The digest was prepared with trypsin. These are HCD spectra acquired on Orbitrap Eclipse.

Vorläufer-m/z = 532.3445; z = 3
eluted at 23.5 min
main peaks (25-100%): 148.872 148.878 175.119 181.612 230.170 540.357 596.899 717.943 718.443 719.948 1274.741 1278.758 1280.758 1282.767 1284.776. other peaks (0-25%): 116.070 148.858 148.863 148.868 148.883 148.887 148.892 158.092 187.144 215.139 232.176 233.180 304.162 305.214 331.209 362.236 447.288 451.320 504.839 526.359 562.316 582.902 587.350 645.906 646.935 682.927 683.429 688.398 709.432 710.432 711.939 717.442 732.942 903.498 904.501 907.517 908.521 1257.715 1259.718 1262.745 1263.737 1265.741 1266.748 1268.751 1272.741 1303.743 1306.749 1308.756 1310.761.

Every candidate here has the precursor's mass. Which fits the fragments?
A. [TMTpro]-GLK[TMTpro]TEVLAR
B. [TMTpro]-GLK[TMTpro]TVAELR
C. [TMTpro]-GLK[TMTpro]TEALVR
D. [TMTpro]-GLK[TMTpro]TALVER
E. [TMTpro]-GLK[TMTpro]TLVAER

Pick D, [TMTpro]-GLK[TMTpro]TALVER. Ion matches (b and y): 5 for A, 5 for B, 5 for C, 8 for D and 6 for E.

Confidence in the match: very high, 99%
Peak assignments:
175.119	y(1)
540.357	b(5)^2+
596.899	b(6)^2+
305.214	whole tag
504.839	b(4)^2+
158.092	y(1)-NH3
362.236	b(1)
587.350	y(5)
304.162	y(2)
688.398	y(6)